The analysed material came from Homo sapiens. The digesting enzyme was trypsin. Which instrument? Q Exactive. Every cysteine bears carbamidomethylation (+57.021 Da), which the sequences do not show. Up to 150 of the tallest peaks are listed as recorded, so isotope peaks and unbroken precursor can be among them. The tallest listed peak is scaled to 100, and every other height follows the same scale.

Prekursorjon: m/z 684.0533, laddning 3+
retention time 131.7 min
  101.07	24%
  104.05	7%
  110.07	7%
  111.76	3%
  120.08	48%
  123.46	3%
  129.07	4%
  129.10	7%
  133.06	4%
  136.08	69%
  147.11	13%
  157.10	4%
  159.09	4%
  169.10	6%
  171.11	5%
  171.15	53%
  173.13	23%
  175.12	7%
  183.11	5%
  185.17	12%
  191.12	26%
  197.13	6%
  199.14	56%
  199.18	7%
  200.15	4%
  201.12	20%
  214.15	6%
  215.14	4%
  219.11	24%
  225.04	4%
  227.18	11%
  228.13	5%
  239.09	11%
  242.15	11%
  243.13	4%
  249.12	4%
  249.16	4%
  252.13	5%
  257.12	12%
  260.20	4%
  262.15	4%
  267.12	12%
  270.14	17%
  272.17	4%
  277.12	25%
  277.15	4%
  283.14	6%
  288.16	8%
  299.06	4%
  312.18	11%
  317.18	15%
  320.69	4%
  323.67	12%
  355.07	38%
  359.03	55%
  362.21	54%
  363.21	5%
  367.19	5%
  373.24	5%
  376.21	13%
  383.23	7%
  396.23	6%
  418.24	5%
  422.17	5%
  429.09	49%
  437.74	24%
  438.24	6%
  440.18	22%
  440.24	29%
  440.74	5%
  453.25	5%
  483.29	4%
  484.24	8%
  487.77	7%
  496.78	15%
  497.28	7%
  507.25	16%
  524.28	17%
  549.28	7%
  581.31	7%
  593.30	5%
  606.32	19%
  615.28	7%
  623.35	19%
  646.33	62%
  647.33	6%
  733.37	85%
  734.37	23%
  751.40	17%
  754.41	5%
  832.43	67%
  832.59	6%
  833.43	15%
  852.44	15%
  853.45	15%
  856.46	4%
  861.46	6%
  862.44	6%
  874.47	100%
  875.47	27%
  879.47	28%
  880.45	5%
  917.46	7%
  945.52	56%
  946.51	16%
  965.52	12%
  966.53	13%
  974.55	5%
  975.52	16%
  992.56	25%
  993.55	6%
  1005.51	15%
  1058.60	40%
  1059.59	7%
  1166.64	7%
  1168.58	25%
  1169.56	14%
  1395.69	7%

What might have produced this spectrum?
1. QLGPQVQQIILVSPMGVSR, almost certain

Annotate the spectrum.
101.07 [a1], 104.05 [imm. M], 175.12 [y1], 214.15 [a2], 242.15 [b2], 262.15 [y2], 283.14 [int GPQ], 323.67 [y6++], 367.19 [y7++], 396.23 [b4], 418.24 [y4], 453.25 [int PQVQ], 483.29 [int QQII], 507.25 [b5-NH3], 524.28 [b5], 549.28 [y5], 581.31 [int PQVQQ], 606.32 [b6-NH3], 623.35 [b6], 646.33 [y6], 733.37 [y7], 734.37 [y7 iso1], 751.40 [b7], 832.43 [y8], 833.43 [y8 iso1], 861.46 [b8-H2O], 862.44 [b8-NH3], 879.47 [b8], 945.52 [y9], 974.55 [b9-H2O], 975.52 [b9-NH3], 992.56 [b9], 1058.60 [y10], 1059.59 [y10 iso1]

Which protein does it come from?
General vesicular transport factor p115 (USO1, O60763), residues 152 to 170.

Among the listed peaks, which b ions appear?
b2, b4, b5, b6, b7, b8 and b9.

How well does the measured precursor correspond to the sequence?
Error in ppm: -1.2 (calculated m/z 684.0541).

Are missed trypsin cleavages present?
No missed cleavages.